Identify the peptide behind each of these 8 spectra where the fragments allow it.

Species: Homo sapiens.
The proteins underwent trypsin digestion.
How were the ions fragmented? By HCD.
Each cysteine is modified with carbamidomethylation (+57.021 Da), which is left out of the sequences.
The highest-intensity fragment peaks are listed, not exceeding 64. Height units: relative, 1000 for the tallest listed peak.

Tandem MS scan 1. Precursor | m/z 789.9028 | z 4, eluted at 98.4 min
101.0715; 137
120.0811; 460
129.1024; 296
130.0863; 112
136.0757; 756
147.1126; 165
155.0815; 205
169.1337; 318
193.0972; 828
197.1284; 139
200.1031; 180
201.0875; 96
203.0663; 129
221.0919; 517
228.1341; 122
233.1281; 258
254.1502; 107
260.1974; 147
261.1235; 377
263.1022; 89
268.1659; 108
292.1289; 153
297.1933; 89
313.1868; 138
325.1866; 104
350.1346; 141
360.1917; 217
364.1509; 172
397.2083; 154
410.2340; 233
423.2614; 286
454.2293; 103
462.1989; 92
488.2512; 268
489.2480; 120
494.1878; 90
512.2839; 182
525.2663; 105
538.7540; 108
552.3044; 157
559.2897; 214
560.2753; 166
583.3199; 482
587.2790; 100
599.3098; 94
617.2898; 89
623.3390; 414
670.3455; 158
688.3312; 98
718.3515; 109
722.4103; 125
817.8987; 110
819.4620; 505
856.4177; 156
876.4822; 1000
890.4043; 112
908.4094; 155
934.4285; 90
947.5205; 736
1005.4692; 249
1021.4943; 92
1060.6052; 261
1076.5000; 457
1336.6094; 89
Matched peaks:
Q immonium	101.0715
F immonium	120.0811
y1-H2O	129.1024
y1-NH3	130.0863
Y immonium	136.0757
y1	147.1126
int. GP	155.0815
int. PV-CO	169.1337
a2	193.0972
int. PV	197.1284
int. QA	200.1031
int. AE	201.0875
int. DS	203.0663
b2	221.0919
int. VQ	228.1341
int. PY-CO	233.1281
int. GPV	254.1502
y2	260.1974
int. PY	261.1235
int. FD	263.1022
int. PVA	268.1659
b3	292.1289
int. PSK	313.1868
int. AGPV	325.1866
int. YAD	350.1346
int. PYV	360.1917
int. AEY	364.1509
int. PVAE	397.2083
y7++	410.2340
y3	423.2614
int. QAFD	462.1989
int. PYVQ	488.2512
b5	494.1878
int. PSKAGA	512.2839
b12++	538.7540
y4	552.3044
int. PYVQA	559.2897
int. PVAEY	560.2753
b13++	587.2790
y5	623.3390
b15++	718.3515
y6	722.4103
b17++	817.8987
y7	819.4620
y8	876.4822
b10	934.4285
y9	947.5205
b11	1005.4692
y10	1060.6052
b12	1076.5000
b14	1336.6094
Peptide call: GYADSPSKAGAAPYVQAFDSLLAGPVAEYLK (0.99)
Monoisotopic mass: 3155.5815 Da | Mass error: +0.2 ppm | Source protein: Adenylyl cyclase-associated protein 1 (CAP1, Q01518) | Protein positions: 30-60 | Species: Homo sapiens

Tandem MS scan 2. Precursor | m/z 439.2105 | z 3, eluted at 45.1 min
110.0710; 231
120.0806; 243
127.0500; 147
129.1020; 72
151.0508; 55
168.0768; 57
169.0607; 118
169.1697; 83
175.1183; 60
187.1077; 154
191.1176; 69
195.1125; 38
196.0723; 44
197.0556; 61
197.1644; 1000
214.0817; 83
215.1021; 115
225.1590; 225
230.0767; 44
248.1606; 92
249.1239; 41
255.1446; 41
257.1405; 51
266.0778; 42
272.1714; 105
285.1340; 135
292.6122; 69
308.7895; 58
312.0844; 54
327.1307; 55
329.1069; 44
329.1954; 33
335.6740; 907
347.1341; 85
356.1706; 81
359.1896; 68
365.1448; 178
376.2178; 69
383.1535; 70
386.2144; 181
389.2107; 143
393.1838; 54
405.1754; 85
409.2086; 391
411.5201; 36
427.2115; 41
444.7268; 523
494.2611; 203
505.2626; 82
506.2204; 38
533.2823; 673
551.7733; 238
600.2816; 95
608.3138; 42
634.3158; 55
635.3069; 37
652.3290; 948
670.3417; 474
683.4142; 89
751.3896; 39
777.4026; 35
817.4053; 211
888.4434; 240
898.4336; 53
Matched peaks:
H immonium	110.0710
F immonium	120.0806
y1	175.1183
int. DV-CO	187.1077
b2-H2O	196.0723
b2-NH3	197.0556
b2	214.0817
int. DV	215.1021
int. ND	230.0767
y2-NH3	255.1446
int. FH-CO	257.1405
y2	272.1714
int. FH	285.1340
b3-NH3	312.0844
b3	329.1069
y5++	335.6740
int. AFH	356.1706
y3	386.2144
y6++	409.2086
y7++	444.7268
y8++	494.2611
y4	533.2823
y9++	551.7733
y10-NH3++	600.2816
y5	670.3417
y6	817.4053
y7	888.4434
Peptide call: (+42.01)-GNDVAFHFNPR (0.99)
Monoisotopic mass: 1314.6105 Da | Mass error: -0.7 ppm | Source protein: Galectin-3 (LGALS3, P17931) | Protein positions: 152-162 | Species: Homo sapiens

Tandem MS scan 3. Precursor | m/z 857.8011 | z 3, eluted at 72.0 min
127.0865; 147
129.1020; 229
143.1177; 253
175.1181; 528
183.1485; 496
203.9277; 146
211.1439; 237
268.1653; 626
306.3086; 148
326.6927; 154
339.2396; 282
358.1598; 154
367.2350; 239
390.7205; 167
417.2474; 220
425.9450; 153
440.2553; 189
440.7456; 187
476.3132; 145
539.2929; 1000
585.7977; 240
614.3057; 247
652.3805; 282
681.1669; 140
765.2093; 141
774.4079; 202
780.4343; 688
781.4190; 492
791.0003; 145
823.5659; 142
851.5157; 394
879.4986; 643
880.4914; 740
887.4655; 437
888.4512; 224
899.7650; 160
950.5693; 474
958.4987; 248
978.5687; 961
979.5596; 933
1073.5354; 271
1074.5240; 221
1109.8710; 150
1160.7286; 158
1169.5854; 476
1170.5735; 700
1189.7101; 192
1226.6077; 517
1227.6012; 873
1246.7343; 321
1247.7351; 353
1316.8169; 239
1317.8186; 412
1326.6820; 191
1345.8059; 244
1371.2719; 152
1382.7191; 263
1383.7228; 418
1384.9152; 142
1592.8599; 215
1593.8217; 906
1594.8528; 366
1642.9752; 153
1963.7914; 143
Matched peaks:
b2-NH3++	127.0865
y1	175.1181
int. LP-CO	183.1485
int. LP	211.1439
int. LPG	268.1653
b6++	326.6927
int. VPIG	367.2350
b7++	390.7205
y3	417.2474
b8++	440.2553
b5	539.2929
y10++	585.7977
y11++	614.3057
b6	652.3805
b7	780.4343
a8	851.5157
b8	879.4986
y7	887.4655
y8	958.4987
b9	978.5687
y9	1073.5354
y10	1170.5735
y11	1227.6012
y12	1326.6820
y15	1593.8217
Peptide call: RLPGDIQVVPIGVGPN(+0.98)ANVQELER (0.70); else RLPGDIQVVPIGVGPNANVQ(+0.98)ELER (0.15); else RLPGDIQ(+0.98)VVPIGVGPNANVQELER (0.10)
Source protein: von Willebrand factor (VWF, P04275) | Protein positions: 1618-1641 | Species: Homo sapiens

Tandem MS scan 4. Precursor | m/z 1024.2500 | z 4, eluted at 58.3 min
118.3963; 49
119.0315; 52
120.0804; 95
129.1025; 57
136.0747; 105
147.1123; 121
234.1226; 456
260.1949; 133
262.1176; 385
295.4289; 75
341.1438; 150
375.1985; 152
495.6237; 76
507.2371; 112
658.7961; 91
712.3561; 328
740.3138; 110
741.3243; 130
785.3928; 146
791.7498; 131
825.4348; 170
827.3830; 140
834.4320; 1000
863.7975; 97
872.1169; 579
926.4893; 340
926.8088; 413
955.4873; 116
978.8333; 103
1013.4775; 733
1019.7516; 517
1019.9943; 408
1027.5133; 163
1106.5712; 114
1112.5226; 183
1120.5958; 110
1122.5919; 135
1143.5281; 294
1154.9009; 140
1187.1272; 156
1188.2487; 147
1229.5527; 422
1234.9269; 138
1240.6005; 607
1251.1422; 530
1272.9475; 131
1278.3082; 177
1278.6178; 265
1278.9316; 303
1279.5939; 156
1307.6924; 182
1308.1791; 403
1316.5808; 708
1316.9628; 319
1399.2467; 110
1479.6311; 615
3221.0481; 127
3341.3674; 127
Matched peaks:
F immonium	120.0804
y1-H2O	129.1025
Y immonium	136.0747
y1	147.1123
a2	234.1226
y2	260.1949
b2	262.1176
b3	375.1985
y8++	507.2371
y11++	658.7961
y6	712.3561
y12++	740.3138
y7	827.3830
b22+++	834.4320
b23+++	872.1169
b24+++	926.4893
b25+++	955.4873
y8	1013.4775
parent-NH3++++	1019.7516
parent-NH3++++ M+1	1019.9943
b27+++	1027.5133
b20++	1122.5919
y10	1229.5527
b22++	1251.1422
b33+++	1278.6178
b23++	1307.6924
y11	1316.5808
y12	1479.6311
Peptide call: NFLSAVKVMHESSKRVSETLQEIYSSEWDGHEELK via the M+1 peak (0.80); else NFLSAVKVMHESSKRVSETLQ(+0.98)EIYSSEWDGHEELK (0.05)
Source protein: Bridging integrator 2 (BIN2, Q9UBW5) | Protein positions: 66-100 | Species: Homo sapiens

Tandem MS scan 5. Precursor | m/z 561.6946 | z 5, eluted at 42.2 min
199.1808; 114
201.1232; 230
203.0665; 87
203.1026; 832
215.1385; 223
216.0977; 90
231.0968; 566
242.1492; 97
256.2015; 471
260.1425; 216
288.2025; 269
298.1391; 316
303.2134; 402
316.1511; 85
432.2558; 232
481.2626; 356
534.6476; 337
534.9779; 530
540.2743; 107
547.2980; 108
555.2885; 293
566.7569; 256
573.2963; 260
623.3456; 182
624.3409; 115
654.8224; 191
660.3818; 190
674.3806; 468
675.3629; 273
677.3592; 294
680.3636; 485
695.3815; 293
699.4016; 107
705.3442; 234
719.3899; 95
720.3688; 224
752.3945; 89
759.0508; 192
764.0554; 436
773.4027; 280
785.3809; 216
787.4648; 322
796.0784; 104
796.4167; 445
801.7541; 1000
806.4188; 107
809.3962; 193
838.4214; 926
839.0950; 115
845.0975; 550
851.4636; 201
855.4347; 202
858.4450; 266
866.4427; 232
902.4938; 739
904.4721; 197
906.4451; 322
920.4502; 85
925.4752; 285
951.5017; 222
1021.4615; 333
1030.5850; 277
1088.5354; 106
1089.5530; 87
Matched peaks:
y2	303.2134
y3	432.2558
y10++	623.3456
y5	674.3806
y11++	680.3636
y19+++	764.0554
y12++	773.4027
y6	787.4648
y20+++	801.7541
y7	902.4938
y8	1030.5850
Peptide call: AVTELGRPAAEYWNSQKDILEEKR via the M+1 peak (0.90)
Monoisotopic mass: 2802.4301 Da | Source protein: HLA class II histocompatibility antigen, DP beta 1 chain (HLA-DPB1, P04440) | Protein positions: 76-99 | Species: Homo sapiens

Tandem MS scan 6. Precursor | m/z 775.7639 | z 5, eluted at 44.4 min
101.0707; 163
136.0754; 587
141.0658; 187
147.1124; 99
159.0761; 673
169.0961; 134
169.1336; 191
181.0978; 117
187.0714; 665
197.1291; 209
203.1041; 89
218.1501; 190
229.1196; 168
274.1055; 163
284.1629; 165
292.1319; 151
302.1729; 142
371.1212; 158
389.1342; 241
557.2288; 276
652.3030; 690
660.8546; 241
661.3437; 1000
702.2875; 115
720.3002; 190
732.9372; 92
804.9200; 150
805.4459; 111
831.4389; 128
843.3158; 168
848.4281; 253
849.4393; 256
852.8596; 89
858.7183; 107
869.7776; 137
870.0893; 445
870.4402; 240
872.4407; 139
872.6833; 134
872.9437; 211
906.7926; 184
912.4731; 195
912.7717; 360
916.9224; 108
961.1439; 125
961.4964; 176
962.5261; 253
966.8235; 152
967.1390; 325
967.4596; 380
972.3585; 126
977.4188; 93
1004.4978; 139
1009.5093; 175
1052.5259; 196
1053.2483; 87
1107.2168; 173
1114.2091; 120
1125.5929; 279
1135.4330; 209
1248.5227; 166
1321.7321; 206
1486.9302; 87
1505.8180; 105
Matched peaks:
Q immonium	101.0707
Y immonium	136.0754
y1	147.1124
a2	159.0761
b2	187.0714
y2	218.1501
b3	274.1055
b4-H2O	371.1212
b4	389.1342
b6	557.2288
b7-H2O	702.2875
b7	720.3002
y13++	804.9200
y22+++	869.7776
y24+++	966.8235
y25+++	1009.5093
y17-H2O++	1052.5259
Peptide call: GESDPAYQQYQDAANNLREDYKFHHTFSTEIAK via the M+1 peak (0.50)

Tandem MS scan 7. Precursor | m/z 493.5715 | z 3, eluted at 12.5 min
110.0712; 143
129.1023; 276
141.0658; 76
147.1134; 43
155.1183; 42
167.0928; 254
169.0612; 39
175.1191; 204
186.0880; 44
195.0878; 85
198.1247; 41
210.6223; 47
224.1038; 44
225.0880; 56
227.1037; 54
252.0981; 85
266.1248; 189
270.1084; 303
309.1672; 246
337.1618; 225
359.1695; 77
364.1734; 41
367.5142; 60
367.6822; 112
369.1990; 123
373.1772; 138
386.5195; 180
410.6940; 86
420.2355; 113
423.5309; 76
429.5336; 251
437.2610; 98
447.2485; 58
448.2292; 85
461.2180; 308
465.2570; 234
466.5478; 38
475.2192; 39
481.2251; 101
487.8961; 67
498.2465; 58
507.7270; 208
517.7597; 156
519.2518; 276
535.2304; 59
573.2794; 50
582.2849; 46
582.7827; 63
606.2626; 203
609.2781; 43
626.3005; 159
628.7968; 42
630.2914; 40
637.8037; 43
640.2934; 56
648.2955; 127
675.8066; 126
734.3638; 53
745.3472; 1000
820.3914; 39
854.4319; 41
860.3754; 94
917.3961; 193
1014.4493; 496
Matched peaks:
H immonium	110.0712
int. GH-CO	167.0928
y1	175.1191
int. GH	195.0878
int. PE	227.1037
int. AGH	266.1248
int. PGD	270.1084
int. AAGH	337.1618
b8-NH3++	359.1695
y6-H2O++	364.1734
b8++	367.6822
y6++	373.1772
a5	437.2610
b5-H2O	447.2485
b5-NH3	448.2292
b5	465.2570
parent-NH3+++	487.8961
y9++	507.7270
y4	519.2518
y12++	640.2934
y5	648.2955
y13++	675.8066
b8	734.3638
y6	745.3472
y7	860.3754
y8	917.3961
y9	1014.4493
Peptide call: KAAGHPGDPESQQ(+0.98)R (0.60); else KAAGHPGDPESQ(+0.98)QR (0.40)
Source protein: Talin-1 (TLN1, Q9Y490) | Protein positions: 1171-1184 | Species: Homo sapiens

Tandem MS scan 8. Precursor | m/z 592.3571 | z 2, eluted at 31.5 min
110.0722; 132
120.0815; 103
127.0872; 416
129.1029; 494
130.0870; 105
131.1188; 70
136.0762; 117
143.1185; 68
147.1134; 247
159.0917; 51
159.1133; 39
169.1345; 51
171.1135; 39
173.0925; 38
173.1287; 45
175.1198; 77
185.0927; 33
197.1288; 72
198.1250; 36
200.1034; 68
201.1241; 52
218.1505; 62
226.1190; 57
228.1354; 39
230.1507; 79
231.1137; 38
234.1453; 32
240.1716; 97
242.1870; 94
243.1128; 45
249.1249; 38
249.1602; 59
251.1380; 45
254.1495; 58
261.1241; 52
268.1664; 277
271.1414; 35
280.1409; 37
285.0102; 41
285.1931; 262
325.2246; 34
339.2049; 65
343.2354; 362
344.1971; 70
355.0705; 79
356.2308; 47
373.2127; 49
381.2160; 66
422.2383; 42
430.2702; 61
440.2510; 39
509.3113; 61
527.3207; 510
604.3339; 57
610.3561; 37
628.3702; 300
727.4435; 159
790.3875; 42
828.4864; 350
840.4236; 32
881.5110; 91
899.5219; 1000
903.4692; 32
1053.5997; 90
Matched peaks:
a1	129.1029
y1-NH3	130.0870
y1	147.1134
int. PV-CO	169.1345
int. AT	173.0925
int. TV-CO	173.1287
int. PS	185.0927
int. PV	197.1288
int. TV	201.1241
b2-NH3	268.1664
b2	285.1931
y3-H2O	325.2246
b3-NH3	339.2049
y3	343.2354
b3	356.2308
int. ATVT	373.2127
int. PSPV	381.2160
y4	430.2702
b4-NH3	440.2510
y5-H2O	509.3113
y5	527.3207
y6-H2O	610.3561
y6	628.3702
y7	727.4435
y8	828.4864
y9-H2O	881.5110
y9	899.5219
Peptide call: (+43.01)-LKATVTPSPVK (0.98)
Monoisotopic mass: 1182.6972 Da | Mass error: +2.0 ppm | Source protein: Nuclear ubiquitous casein and cyclin-dependent kinase substrate 1 (NUCKS1, Q9H1E3) | Protein positions: 174-184 | Species: Homo sapiens